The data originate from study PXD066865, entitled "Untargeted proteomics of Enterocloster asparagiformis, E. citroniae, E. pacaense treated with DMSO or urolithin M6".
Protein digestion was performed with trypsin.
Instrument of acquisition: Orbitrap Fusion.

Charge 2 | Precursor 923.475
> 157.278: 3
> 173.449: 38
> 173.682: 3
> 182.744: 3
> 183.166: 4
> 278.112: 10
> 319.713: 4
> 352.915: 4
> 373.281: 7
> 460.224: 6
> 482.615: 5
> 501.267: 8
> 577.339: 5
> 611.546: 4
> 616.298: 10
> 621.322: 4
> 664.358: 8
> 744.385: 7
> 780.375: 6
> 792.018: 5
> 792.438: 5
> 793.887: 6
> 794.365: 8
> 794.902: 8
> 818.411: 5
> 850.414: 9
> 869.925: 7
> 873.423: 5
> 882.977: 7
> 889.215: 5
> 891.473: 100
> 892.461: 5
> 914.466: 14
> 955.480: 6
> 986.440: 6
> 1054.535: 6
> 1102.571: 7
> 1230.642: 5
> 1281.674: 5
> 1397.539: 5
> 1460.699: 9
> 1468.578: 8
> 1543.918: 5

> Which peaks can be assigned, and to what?
m/z 373.281: y3 +LLK
m/z 577.339: y5 +GM(+15.99)
m/z 664.358: y6 +S
m/z 792.438: y7 +Q
m/z 955.480: y8 +Y
m/z 1102.571: y9 +F
m/z 1230.642: y10 +K
m/z 1460.699: y12 +DD
m/z 794.902: y13++ +K
m/z 501.267: b5
m/z 616.298: b6 +D
m/z 744.385: b7 +K
m/z 891.473: b8 +F
m/z 1054.535: b9 +Y
m/z 793.887: b14++
m/z 850.414: b15++ +L
m/z 914.466: p-H2O++

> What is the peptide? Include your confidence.
* TGVKDDKFYQSGM(+15.99)LLK | near certain, 99%

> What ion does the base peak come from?
The m/z 891.473 peak is b8, meaning the first 8 residues (TGVKDDKF), charge 1+.